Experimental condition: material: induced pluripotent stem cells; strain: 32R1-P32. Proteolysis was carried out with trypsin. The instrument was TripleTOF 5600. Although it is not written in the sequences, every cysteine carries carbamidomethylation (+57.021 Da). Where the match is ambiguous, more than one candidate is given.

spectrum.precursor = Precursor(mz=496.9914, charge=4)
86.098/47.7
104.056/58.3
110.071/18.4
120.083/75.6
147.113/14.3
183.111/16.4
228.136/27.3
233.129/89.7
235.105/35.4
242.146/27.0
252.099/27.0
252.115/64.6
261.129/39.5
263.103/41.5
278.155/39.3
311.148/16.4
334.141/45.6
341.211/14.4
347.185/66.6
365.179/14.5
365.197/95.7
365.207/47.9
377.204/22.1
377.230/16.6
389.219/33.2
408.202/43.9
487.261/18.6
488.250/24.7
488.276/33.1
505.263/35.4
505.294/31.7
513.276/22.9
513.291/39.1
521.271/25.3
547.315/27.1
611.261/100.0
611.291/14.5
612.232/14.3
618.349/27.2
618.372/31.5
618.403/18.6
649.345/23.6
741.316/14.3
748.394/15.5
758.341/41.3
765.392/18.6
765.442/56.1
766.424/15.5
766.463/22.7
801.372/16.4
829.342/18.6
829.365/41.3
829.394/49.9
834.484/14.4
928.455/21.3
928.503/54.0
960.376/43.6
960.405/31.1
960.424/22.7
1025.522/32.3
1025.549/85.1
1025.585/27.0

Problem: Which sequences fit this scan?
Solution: HNIMDFAMPYFIQVMK [0.99]

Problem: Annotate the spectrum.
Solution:
- 86.10: imm L/I
- 110.07: imm H
- 120.08: imm F
- 147.11: y1
- 228.14: internal NI
- 261.13: y2-NH3
- 263.10: internal DF
- 278.16: y2
- 334.14: internal DFA
- 347.19: b3-H2O
- 365.20: b3
- 389.22: internal FIQ
- 488.25: y4-NH3
- 513.28: y8 2+
- 611.26: b5
- 618.37: y5
- 741.32: b6-NH3
- 748.39: y6-NH3
- 758.34: b6
- 765.44: y6
- 801.37: a7
- 829.37: b7
- 928.50: y7
- 960.41: b8
- 1025.55: y8

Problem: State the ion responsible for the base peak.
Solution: At m/z 611.261: b5, corresponding to the first 5 residues (HNIMD), charge 1+.

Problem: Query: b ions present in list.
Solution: b3, b5, b6, b7 and b8.

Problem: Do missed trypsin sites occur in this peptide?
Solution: Zero missed sites.

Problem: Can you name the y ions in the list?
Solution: y1, y2, y5, y6, y7 and y8.